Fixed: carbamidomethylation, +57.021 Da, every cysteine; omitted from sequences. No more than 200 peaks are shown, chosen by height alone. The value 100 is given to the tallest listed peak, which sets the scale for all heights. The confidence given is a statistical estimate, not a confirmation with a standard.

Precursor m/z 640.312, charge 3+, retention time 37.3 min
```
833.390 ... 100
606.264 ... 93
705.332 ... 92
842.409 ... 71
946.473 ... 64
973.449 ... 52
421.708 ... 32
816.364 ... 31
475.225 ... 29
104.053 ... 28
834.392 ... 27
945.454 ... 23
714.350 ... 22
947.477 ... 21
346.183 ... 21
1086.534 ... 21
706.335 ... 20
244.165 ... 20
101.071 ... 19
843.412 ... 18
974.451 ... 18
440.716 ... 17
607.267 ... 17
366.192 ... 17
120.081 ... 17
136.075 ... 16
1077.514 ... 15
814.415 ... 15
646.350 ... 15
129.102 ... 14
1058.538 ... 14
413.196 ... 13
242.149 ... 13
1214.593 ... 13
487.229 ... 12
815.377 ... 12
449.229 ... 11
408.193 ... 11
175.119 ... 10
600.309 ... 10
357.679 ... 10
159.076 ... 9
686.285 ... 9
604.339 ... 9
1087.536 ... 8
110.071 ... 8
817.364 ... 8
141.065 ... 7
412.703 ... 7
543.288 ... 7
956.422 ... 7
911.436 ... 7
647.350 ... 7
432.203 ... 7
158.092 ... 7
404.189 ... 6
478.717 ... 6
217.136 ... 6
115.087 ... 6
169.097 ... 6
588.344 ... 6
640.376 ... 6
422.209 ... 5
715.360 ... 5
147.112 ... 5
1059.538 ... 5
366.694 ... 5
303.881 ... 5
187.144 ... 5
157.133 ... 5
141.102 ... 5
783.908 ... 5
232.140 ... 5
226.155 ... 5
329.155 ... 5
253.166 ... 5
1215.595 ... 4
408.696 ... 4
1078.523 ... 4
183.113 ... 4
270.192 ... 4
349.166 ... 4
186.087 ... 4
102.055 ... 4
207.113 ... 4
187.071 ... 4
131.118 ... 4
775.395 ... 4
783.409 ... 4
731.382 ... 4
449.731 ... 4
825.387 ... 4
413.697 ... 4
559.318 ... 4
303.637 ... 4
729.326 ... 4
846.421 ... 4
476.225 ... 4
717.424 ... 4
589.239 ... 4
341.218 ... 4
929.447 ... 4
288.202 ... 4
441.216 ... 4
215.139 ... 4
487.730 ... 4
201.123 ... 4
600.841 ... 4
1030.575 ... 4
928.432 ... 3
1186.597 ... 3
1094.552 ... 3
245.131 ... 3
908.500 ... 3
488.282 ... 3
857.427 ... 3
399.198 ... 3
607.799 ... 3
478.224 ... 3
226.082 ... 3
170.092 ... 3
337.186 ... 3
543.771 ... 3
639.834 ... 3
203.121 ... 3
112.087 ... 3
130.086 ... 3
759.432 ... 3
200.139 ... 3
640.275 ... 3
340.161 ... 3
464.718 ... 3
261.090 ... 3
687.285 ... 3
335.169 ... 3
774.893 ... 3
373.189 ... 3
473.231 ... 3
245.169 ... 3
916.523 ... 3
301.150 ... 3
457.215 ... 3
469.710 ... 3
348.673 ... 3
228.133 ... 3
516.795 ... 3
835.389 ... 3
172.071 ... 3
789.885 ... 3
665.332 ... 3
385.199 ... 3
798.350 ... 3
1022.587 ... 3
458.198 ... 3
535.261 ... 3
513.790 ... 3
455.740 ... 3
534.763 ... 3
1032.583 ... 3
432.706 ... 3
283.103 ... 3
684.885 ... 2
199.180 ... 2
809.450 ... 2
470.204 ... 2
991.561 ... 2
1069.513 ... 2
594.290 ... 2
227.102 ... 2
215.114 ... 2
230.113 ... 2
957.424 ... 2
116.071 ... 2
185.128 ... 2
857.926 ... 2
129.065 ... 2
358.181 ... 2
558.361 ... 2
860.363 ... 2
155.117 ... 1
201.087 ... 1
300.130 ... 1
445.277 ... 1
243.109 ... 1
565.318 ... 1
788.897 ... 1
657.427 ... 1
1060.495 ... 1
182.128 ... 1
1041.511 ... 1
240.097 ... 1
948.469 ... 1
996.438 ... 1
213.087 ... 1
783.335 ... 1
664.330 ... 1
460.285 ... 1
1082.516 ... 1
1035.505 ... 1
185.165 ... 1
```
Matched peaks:
- 175.119: y1 +R
- 232.140: y2 +G
- 346.183: y3 +N
- 475.225: y4 +E
- 606.264: y5 +M
- 303.637: y5++
- 705.332: y6 +V
- 833.390: y7 +Q
- 946.473: y8 +L
- 1077.514: y9 +M
- 270.192: b2 +LR
- 543.288: b5 +DGT
- 600.309: b6 +G
- 714.350: b7 +N
- 357.679: b7++
- 842.409: b8 +Q
- 421.708: b8++
- 973.449: b9 +M
- 487.229: b9++
- 1086.534: b10 +L
- 543.771: b10++
- 1214.593: b11 +Q
- 607.799: b11++
- 158.092: y1-NH3
- 215.114: y2-NH3
- 329.155: y3-NH3
- 457.215: y4-H2O
- 458.198: y4-NH3
- 589.239: y5-NH3
- 815.377: y7-H2O
- 816.364: y7-NH3
- 408.193: y7-H2O++
- 929.447: y8-NH3
- 1060.495: y9-NH3
- 594.290: y10-H2O++
- 253.166: b2-NH3
- 348.673: b7-H2O++
- 349.166: b7-NH3++
- 412.703: b8-H2O++
- 413.196: b8-NH3++
- 956.422: b9-NH3
- 478.224: b9-H2O++
- 478.717: b9-NH3++
- 1069.513: b10-NH3
- 534.763: b10-H2O++
- 535.261: b10-NH3++
- 814.415: a8
- 945.454: a9
- 1058.538: a10
- 1186.597: a11
- 141.065: int. GT-H2O
- 159.076: int. GT
- 172.071: int. GN
- 200.139: int. QV-CO
- 217.136: int. ML-CO
- 228.133: int. QV
- 242.149: int. LQ
- 243.109: int. NQ
- 245.131: int. ML
- 261.090: int. ME
- 300.130: int. GNQ
- 341.218: int. LQV
- 373.189: int. QML
- 101.071: immonium Q
- 102.055: immonium E
- 104.053: immonium M
- 112.087: immonium R-NH3
- 358.181: b7++ 13C
- 408.696: y7-H2O++ 13C
- 413.697: b8-NH3++ 13C
- 422.209: b8++ 13C
- 476.225: y4 13C
- 487.730: b9++ 13C
- 607.267: y5 13C
- 706.335: y6 13C
- 715.360: b7 13C
- 817.364: y7-NH3 13C
- 834.392: y7 13C
- 835.389: y7 13C2
- 843.412: b8 13C
- 947.477: y8 13C
- 957.424: b9-NH3 13C
- 974.451: b9 13C
- 1059.538: a10 13C
- 1078.523: y9 13C
- 1087.536: b10 13C
- 1215.595: b11 13C
Proposed sequence: LRDGTGNQMLQVMENGR - almost certain, 99%
Modifications: none
Elemental formula: C76H131N27O27S2
Calculated monoisotopic mass: 1917.9149 Da
Intensity explained: 71%
Protein: Intermembrane lipid transfer protein VPS13A (VPS13A, Q96RL7)
Location: 3053-3069
Taxon: Homo sapiens
Residues whose order the peaks leave open: L1-R2, D3-T5

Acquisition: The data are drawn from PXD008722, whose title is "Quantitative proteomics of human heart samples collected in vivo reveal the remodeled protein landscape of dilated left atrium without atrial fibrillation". Origin (species): Homo sapiens. Proteolysis: trypsin. Instrument and fragmentation method: Q Exactive, HCD.